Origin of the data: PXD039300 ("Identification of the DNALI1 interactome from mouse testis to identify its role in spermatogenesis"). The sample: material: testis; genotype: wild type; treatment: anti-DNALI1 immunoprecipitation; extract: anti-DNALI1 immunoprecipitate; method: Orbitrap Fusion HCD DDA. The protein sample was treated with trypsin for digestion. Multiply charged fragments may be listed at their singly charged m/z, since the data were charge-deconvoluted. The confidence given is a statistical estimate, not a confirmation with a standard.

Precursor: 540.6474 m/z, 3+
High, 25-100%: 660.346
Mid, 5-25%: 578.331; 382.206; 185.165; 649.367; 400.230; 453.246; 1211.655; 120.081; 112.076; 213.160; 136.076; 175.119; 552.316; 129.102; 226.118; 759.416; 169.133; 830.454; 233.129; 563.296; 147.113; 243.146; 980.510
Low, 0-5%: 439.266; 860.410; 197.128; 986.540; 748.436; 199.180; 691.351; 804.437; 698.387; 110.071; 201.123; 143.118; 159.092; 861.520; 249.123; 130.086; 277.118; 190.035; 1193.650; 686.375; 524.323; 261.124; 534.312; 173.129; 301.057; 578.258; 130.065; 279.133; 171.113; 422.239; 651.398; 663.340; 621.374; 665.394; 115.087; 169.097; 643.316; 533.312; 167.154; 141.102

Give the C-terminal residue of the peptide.
The residue is arginine (R).

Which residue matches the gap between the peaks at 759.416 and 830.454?
A gap of 71.038 fits alanine (A), residue mass 71.037.

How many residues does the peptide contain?
Peptide length = 14 residues.

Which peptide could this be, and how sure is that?
VLPVPQK[Formyl]AVPYPQR, 0.90

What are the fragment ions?
- y1, 175.12
- y3, 400.23
- y4, 563.30
- y5, 660.35
- y6, 759.42
- y7, 830.45
- y8, 986.54
- y10, 1211.66
- b2, 213.16
- b8, 861.52
- y5-NH3, 643.32
- a2, 185.17
- internal AV-CO, 143.12
- internal PV-CO, 169.13
- internal AV, 171.11
- internal PV, 197.13
- internal PQ, 226.12
- internal PY-CO, 233.13
- internal PY, 261.12
- internal PQK[Formyl], 382.21
- internal PVPQ, 422.24
- internal PQK[Formyl]A, 453.25
- internal PQK[Formyl]AV, 552.32
- internal PVPQK[Formyl], 578.33
- internal PVPQK[Formyl]A, 649.37
- imm. Y, 136.08